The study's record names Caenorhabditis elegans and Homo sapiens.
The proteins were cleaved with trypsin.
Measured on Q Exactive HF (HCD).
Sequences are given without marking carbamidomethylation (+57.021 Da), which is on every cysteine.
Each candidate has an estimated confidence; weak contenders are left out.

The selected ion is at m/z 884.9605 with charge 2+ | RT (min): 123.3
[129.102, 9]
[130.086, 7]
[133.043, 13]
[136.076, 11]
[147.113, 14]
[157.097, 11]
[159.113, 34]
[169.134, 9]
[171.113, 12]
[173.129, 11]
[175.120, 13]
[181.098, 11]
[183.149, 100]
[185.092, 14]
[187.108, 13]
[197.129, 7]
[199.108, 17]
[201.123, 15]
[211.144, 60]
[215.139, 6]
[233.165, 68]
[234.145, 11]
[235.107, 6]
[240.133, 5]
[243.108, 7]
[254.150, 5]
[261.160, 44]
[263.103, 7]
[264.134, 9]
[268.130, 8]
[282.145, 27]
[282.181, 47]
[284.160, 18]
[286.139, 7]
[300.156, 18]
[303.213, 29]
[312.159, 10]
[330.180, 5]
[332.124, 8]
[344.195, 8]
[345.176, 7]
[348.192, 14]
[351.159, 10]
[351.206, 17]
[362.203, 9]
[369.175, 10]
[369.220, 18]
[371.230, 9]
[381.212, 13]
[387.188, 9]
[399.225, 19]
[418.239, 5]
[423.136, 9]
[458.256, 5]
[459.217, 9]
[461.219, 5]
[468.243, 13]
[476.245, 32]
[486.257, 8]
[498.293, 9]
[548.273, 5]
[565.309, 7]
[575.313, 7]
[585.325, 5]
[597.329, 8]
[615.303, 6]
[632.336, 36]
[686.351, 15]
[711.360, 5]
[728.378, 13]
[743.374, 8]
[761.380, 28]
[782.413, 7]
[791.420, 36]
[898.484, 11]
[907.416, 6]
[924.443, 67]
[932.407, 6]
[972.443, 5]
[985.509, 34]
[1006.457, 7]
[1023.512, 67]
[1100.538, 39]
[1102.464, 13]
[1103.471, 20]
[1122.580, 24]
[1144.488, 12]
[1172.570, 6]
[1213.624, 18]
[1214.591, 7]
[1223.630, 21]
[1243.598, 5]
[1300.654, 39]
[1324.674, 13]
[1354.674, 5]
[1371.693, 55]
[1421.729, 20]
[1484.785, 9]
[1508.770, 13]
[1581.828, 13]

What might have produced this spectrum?
FLSPTTVVYEGVNQSK
Estimated probability: 99%

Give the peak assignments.
147.11 → y1
234.15 → y2
362.20 → y3
476.25 → y4
575.31 → y5
632.34 → y6
761.38 → y7
924.44 → y8
1023.51 → y9
1122.58 → y10
1223.63 → y11
1324.67 → y12
1421.73 → y13
1508.77 → y14
261.16 → b2
348.19 → b3
129.10 → y1-H2O
130.09 → y1-NH3
344.20 → y3-H2O
345.18 → y3-NH3
459.22 → y4-NH3
743.37 → y7-H2O
907.42 → y8-NH3
330.18 → b3-H2O
233.17 → a2
268.13 → int(SPT-H2O)
282.15 → int(PTT-H2O)
286.14 → int(SPT)
300.16 → int(PTT)
387.19 → int(SPTT)
399.23 → int(LSPT)
498.29 → int(PTTVV)
136.08 → immonium Y